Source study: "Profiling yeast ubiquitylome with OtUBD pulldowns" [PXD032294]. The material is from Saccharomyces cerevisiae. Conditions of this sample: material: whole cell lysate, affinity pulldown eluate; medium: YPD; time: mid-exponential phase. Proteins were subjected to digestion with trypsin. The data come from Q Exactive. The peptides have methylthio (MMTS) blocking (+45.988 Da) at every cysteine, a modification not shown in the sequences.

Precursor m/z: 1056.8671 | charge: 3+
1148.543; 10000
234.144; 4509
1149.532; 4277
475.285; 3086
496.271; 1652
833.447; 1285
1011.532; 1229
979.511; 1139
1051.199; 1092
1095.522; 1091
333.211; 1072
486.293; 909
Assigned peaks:
ion	m/z
y2	234.14
y3	333.21
y5	475.29
y12	1148.54
y22++	1095.52
b9	979.51
b5-H2O	496.27
b8-H2O	833.45
p-NH3+++	1051.20
Assignment: ELGTLLSHQGSITALQFSHPASSSEDAAVSK (prob. 0.60)